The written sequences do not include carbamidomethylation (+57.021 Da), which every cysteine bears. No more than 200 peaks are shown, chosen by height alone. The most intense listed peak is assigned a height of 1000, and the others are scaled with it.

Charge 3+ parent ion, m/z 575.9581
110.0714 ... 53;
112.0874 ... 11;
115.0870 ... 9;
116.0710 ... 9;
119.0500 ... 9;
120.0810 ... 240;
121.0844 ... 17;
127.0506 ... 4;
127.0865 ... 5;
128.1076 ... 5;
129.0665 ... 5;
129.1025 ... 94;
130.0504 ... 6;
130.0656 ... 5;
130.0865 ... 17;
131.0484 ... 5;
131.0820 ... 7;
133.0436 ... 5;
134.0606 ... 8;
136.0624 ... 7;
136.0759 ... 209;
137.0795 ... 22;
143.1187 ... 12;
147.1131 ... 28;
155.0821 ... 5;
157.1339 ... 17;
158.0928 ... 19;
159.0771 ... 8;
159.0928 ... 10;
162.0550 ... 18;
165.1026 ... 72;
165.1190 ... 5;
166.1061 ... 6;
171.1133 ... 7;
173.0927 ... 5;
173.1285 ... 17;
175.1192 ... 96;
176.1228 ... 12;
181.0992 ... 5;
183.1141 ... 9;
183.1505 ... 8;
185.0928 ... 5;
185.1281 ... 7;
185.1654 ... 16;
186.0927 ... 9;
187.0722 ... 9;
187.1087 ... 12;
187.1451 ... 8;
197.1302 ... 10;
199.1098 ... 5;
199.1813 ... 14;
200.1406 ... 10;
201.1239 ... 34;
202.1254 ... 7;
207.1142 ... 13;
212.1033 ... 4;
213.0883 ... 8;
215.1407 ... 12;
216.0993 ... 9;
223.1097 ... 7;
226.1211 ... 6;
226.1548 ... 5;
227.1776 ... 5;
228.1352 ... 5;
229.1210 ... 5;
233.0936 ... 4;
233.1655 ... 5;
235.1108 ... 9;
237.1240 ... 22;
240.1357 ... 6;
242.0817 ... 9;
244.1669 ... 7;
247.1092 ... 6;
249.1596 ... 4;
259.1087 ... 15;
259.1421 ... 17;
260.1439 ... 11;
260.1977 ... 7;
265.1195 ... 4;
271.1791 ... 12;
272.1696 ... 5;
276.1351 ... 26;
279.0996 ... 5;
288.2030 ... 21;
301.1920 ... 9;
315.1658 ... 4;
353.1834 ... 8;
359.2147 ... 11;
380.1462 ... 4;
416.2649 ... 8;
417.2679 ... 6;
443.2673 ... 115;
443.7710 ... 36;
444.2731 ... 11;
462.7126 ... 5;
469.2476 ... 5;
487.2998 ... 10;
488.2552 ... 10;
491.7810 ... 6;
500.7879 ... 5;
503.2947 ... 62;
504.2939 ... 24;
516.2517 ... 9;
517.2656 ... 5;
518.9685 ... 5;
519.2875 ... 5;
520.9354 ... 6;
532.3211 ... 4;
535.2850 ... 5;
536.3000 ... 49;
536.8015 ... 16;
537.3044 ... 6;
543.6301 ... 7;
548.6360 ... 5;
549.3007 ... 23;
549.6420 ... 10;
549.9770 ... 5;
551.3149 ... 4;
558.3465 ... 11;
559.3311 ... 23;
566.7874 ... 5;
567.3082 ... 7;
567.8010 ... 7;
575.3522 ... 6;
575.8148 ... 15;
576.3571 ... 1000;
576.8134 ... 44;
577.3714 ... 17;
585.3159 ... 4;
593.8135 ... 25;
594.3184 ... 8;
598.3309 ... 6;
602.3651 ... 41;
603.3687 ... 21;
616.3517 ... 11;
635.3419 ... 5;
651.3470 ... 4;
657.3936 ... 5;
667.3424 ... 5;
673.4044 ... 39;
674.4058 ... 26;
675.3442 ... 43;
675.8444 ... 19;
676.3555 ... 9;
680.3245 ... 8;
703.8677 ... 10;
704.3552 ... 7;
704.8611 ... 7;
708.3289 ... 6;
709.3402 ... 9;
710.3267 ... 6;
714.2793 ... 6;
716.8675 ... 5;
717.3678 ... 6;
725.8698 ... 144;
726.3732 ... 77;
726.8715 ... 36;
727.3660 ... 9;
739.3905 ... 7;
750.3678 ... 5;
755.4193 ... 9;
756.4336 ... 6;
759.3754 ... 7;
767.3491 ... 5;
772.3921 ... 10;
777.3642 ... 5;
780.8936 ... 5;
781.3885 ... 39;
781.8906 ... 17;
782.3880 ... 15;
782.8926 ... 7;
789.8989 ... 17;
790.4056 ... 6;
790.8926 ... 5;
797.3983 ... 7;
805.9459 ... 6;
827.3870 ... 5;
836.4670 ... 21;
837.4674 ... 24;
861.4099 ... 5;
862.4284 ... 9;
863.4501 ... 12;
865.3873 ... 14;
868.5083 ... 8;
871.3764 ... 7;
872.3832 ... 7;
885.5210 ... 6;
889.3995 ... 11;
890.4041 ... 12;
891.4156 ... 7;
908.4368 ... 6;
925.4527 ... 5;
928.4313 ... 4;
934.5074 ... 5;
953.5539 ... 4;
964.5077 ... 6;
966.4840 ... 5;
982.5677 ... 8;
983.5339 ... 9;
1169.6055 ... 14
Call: FQTYDADLREQALR, 99%
Modifications: none
Formula: C75H116N22O25
Calculated monoisotopic mass: 1724.8482 Da
Intensity explained: 38%
Cleavages seen: 9 of 13
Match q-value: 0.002
Organism: Homo sapiens
Observed mass: 1724.852 Da
Order not shown by the fragments: A6-D7, L8-E10, Q11-A12
Matched peaks: imm. R-NH3 (112.0874) | imm. F (120.0810) | imm. F iso1 (121.0844) | imm. Y (136.0759) | imm. Y iso1 (137.0795) | int(AL-CO) (157.1339) | y1-NH3 (158.0928) | int(DA-CO) (159.0771) | y1 (175.1192) | y1 iso1 (176.1228) | int(AL) (185.1281) | int(DA) (187.0722) | int(DL-CO) (201.1239) | int(DL-CO) iso1 (202.1254) | int(DL) (229.1210) | int(TY-CO) (237.1240) | int(TY-H2O) (247.1092) | b2-NH3 (259.1087) | int(TY) (265.1195) | y2-NH3 (271.1791) | b2 (276.1351) | int(YD) (279.0996) | y2 (288.2030) | int(TYD) (380.1462) | y7++ (443.2673) | y7++ iso1 (443.7710) | y7++ iso2 (444.2731) | y4 (487.2998) | y8-H2O++ (491.7810) | y9++ (536.3000) | y9++ iso1 (536.8015) | y9++ iso2 (537.3044) | y10++ (593.8135) | y10++ iso1 (594.3184) | y5-H2O (598.3309) | y11++ (675.3442) | y11++ iso1 (675.8444) | y12-H2O++ (716.8675) | y12-H2O++ iso1 (717.3678) | y12++ (725.8698) | y12++ iso1 (726.3732) | y12++ iso2 (726.8715) | y6-NH3 (755.4193) | y13-H2O++ (780.8936) | y13-NH3++ (781.3885) | y13-NH3++ iso1 (781.8906) | y13-NH3++ iso2 (782.3880) | y13-NH3++ iso3 (782.8926) | y13++ (789.8989) | y13++ iso1 (790.4056) | y7-NH3 (868.5083) | y7 (885.5210) | y8-NH3 (983.5339)

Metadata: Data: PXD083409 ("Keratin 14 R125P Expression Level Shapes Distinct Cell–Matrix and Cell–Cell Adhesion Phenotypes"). The sample under study is from Homo sapiens. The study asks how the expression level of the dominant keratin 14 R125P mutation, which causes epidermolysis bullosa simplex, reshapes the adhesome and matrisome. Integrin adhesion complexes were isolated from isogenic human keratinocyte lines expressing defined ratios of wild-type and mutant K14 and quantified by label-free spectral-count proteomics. The sample: material: integrin adhesion complexes from keratinocytes; time: 72 h culture; extract: DTBP-crosslinked integrin adhesion complex isolation, in-gel trypsin digestion. The digestion used trypsin. The data come from Q Exactive HF.